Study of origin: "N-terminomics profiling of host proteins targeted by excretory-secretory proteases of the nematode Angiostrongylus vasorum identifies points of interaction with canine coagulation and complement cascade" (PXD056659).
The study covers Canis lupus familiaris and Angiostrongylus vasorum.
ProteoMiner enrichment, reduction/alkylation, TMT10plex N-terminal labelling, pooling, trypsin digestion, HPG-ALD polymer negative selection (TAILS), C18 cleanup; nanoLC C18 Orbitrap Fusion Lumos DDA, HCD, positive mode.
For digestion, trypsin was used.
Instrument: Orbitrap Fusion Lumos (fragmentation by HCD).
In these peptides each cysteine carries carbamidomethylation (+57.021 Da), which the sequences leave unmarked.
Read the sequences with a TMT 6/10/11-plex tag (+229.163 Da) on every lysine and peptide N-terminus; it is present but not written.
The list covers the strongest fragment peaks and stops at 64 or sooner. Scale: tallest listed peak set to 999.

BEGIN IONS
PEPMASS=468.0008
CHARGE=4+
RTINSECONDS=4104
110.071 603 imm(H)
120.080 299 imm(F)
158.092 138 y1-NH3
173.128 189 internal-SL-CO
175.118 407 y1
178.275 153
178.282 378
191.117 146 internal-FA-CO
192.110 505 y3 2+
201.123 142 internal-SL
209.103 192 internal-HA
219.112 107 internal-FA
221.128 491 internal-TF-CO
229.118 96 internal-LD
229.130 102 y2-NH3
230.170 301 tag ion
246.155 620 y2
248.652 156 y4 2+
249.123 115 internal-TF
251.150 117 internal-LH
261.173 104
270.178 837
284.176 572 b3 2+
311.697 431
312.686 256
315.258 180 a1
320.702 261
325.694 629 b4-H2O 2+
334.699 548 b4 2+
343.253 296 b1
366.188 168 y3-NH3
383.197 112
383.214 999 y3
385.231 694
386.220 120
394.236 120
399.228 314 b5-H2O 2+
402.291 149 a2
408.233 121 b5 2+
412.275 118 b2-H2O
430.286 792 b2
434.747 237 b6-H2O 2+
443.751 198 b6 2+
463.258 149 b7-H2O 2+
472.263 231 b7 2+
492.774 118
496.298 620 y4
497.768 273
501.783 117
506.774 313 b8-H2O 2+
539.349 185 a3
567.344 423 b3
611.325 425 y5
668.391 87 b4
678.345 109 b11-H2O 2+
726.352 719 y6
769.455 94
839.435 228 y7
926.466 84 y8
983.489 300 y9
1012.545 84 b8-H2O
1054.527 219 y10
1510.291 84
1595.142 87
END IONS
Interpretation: LSHTFAGSLDDLHAR (confidence 99%)
Mods: only the fixed ones
Formula: C79[13C]4H130N23[15N]O25
Calculated mass: 1867.9743 Da
Precursor mass error: -0.1 ppm
Share of listed intensity explained: 77%
Measured neutral mass: 1867.974 Da
Specificity: one end was not made by the enzyme
Order not shown by the fragments: none